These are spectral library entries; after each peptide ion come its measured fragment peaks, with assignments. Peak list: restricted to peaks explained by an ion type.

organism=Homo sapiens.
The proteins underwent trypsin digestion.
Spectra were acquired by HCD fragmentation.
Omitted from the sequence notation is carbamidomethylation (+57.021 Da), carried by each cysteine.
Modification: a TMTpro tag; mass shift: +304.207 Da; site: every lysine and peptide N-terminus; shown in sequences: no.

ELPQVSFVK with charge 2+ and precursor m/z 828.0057
BEGIN PEAKS
    120.081|253 (immonium F)
    305.216|358 (cleaved tag)
    325.186|144 (int PQV)
    406.263|162 (a1)
    412.220|43 (int PQVS)
    434.258|999 (b1)
    442.277|44 (y5(2+))
    451.321|883 (y1)
    519.347|188 (a2)
    547.342|728 (b2)
    550.391|233 (y2)
    559.289|60 (int PQVSF)
    697.458|140 (y3)
    744.457|80 (a4)
    772.453|300 (b4)
    784.490|344 (y4)
    843.524|40 (a5)
    871.522|236 (b5)
    883.557|139 (y5)
    940.544|59 (b6-H2O)
    958.557|121 (b6)
    1087.607|64 (b7-H2O)
    1105.623|109 (b7)
    1108.668|439 (y7)
    1204.686|108 (b8)
    1221.747|57 (y8)
END PEAKS
Confidence in the match: high

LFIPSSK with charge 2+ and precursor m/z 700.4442
BEGIN PEAKS
    120.081|275 (immonium F)
    305.215|239 (cleaved tag)
    390.304|30 (a1)
    418.300|92 (b1)
    451.321|245 (y1)
    537.373|95 (a2)
    538.352|121 (y2)
    565.367|661 (b2)
    625.385|72 (y3)
    650.456|108 (a3)
    678.451|536 (b3)
    722.437|999 (y4)
    835.522|162 (y5)
END PEAKS
Confidence in the match: fairly high
Alternatives: IFIPSSK - very low